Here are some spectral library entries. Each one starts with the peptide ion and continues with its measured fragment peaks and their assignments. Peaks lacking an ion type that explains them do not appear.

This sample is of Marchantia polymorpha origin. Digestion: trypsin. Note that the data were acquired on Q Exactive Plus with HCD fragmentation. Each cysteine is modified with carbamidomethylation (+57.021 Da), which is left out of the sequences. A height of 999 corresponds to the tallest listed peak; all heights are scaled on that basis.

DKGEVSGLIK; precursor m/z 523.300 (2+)
102.055|20 "immonium E", 129.102|999 "y1-H2O", 130.086|141 "y1-NH3", 147.113|335 "y1", 226.118|415 "b2-H2O",
227.102|67 "b2-NH3", 240.133|21 "internal SGL-H2O", 242.185|27 "y2-H2O", 244.129|174 "b2", 258.144|44 "internal SGL",
260.196|131 "y2", 283.139|41 "b3-H2O", 301.150|29 "b3", 357.213|16 "internal VSGL", 371.227|26 "internal SGLI",
412.182|19 "b4-H2O", 430.194|79 "b4", 430.302|46 "y4", 457.268|38 "y9-NH3++", 465.784|250 "y9++",
514.293|114 "precursor-H2O++", 514.788|111 "precursor-NH3++", 517.335|117 "y5", 616.294|17 "b6", 616.402|137 "y6",
673.311|34 "b7", 745.445|75 "y7", 768.382|26 "b8-H2O", 784.456|24 "y8-H2O", 786.399|120 "b8",
802.465|913 "y8", 899.482|44 "b9"
Estimated confidence: 0.99